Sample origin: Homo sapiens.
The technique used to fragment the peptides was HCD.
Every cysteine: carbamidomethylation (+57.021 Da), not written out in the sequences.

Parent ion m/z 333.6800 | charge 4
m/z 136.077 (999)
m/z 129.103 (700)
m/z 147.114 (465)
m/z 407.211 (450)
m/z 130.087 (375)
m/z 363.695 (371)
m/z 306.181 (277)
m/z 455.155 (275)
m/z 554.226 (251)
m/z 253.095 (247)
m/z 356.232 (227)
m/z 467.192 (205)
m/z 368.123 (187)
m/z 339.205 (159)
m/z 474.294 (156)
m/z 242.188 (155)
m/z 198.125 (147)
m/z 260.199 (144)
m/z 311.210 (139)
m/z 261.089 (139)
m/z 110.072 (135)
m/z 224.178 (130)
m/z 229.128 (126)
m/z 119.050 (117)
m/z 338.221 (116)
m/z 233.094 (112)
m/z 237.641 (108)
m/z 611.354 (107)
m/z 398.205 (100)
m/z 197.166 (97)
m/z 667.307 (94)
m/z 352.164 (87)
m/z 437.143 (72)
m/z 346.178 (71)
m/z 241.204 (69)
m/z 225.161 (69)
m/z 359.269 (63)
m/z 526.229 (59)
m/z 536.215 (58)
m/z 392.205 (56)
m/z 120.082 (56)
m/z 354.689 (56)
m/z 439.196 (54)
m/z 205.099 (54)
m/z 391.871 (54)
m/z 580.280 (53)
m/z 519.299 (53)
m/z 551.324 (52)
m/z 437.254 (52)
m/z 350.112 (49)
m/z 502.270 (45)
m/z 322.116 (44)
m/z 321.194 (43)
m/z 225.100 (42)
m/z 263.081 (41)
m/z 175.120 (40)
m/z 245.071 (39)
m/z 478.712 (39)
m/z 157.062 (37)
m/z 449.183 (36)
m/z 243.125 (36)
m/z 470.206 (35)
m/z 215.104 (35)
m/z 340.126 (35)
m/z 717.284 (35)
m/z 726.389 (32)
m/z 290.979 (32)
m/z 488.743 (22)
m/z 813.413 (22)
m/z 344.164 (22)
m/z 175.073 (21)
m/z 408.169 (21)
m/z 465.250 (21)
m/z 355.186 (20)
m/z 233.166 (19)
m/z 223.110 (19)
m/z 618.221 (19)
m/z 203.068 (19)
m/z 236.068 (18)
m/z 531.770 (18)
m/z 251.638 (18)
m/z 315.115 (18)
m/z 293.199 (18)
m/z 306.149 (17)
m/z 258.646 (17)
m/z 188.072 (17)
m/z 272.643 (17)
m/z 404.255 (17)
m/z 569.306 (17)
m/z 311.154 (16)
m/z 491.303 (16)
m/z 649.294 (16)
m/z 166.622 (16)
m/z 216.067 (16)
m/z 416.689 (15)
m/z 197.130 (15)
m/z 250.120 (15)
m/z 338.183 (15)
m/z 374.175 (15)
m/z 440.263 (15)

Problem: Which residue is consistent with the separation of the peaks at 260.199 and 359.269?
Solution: Difference 99.070, in line with valine (V) (residue mass 99.068).

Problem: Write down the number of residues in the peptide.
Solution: Length: 11 residues.

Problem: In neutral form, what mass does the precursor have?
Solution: Mass (neutral) 1330.691 Da, computed as (m/z − 1.00728) × 4.

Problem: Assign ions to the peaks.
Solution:
y1 +K: 147.114
y2 +I: 260.199
y3 +V: 359.269
y4 +D: 474.294
y5 +H: 611.354
y5++: 306.181
y6 +D: 726.389
y6++: 363.695
y7 +S: 813.413
y7++: 407.211
y8++ +Y: 488.743
b2 +KL: 242.188
b3 +N: 356.232
b4 +Y: 519.299
y1-H2O: 129.103
y1-NH3: 130.087
y6-H2O++: 354.689
y6-NH3++: 355.186
y7-H2O++: 398.205
b2-H2O: 224.178
b2-NH3: 225.161
b3-H2O: 338.221
b3-NH3: 339.205
b4-NH3: 502.270
b4-NH3++: 251.638
b8-NH3++: 478.712
a4: 491.303
internal SD-CO: 175.073
internal SD: 203.068
internal DV: 215.104
internal DH-CO: 225.100
internal DH: 253.095
internal SDH-H2O: 322.116
internal SDH: 340.126
internal HDV: 352.164
internal DHD: 368.123
internal SDHD: 455.155
internal HDVI: 465.250
internal DHDV: 467.192
immonium H: 110.072
immonium Y: 136.077

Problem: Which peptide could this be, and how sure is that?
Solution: KLNYSDHDVIK (very high)

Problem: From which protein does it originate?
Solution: AP-2 complex subunit mu (AP2M1, Q96CW1), residues 410 to 420.

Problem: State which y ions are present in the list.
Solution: y1, y2, y3, y4, y5, y6, y7 and y8.